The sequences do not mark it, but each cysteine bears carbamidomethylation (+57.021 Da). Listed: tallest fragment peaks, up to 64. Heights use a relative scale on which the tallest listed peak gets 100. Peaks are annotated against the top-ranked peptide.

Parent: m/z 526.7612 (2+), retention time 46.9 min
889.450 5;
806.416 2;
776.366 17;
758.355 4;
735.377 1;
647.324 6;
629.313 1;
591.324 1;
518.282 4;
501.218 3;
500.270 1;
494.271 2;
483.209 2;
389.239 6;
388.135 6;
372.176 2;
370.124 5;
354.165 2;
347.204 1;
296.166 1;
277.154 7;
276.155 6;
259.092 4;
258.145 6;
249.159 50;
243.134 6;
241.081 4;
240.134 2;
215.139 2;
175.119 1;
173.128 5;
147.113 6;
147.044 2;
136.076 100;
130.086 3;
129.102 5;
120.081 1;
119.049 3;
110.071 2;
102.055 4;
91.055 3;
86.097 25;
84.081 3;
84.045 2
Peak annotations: 147.113 y1 | 276.155 y2 | 389.239 y3 | 518.282 y4 | 647.324 y5 | 776.366 y6 | 889.450 y7 | 277.154 b2 | 129.102 y1-H2O | 130.086 y1-NH3 | 258.145 y2-H2O | 500.270 y4-H2O | 629.313 y5-H2O | 758.355 y6-H2O | 249.159 a2 | 215.139 internal LE-CO | 241.081 internal EE-H2O | 243.134 internal LE | 259.092 internal EE | 354.165 internal LEE-H2O | 370.124 internal EEE-H2O | 372.176 internal LEE | 388.135 internal EEE | 501.218 internal LEEE | 84.045 imm(E-H2O) | 84.081 imm(K-NH3) | 86.097 imm(L/I) | 102.055 imm(E) | 136.076 imm(Y)
Interpretation: YLEEELEK
Reliability: almost certain
Formula: C47H73N9O18; Calculated monoisotopic mass: 1051.5074 Da; Precursor mass error: +0.5 ppm; Share of listed intensity explained: 91%; Bonds covered: 7 of 7; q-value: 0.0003; Neutral mass: 1051.508 Da; Residues the ladder does not order: none

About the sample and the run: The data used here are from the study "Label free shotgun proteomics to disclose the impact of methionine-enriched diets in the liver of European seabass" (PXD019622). Taxonomy: Dicentrarchus labrax. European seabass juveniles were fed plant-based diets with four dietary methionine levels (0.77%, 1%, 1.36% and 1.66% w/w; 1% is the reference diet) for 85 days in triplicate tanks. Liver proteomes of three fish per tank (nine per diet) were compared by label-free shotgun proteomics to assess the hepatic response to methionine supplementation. Sample details: material: liver; time: 85 days of feeding. The protease used was trypsin. MS/MS acquired on Q Exactive.